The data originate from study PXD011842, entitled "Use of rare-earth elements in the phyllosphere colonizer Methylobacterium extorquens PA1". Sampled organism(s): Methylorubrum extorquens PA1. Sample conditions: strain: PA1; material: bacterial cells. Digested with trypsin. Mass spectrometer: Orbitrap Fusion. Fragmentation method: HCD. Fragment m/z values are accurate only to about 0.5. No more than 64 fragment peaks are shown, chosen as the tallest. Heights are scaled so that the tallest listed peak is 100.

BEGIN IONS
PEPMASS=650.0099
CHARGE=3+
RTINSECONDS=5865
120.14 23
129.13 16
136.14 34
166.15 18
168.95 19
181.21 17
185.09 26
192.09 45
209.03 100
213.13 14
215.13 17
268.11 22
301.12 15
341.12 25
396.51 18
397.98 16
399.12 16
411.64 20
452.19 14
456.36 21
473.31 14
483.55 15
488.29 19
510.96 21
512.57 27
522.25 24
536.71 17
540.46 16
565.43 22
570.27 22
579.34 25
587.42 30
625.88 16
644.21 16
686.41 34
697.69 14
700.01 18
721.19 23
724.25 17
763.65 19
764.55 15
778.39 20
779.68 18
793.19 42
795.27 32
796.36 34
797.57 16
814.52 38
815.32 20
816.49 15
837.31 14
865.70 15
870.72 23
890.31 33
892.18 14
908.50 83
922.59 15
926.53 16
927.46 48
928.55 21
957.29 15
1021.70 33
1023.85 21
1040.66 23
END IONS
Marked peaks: 341.12: y3 | 456.36: y4 | 587.42: y5 | 686.41: y6 | 814.52: y7 | 927.46: y8 | 1040.66: y9 | 870.72: y15 2+ | 209.03: b2 | 795.27: b7 | 908.50: b8 | 1021.70: b9 | 129.13: y1-H2O | 570.27: y5-NH3 | 778.39: b7-NH3 | 181.21: a2 | 644.21: p-H2O 3+ | 120.14: imm F | 815.32: y7 isotope | 928.55: y8 isotope
Plausible peptides:
1) AHPDLFNILLQVMDHGK, 0.99
Mods: none | Calculated mass: 1947.0037 Da | Bond coverage: 9 of 16 | From protein: ATP-dependent Clp protease ATP-binding subunit ClpA (clpA, A0A1S1P5W2) | Location: 583-599 | Order not shown by the fragments: A1-H2, P3-N7, H15-K17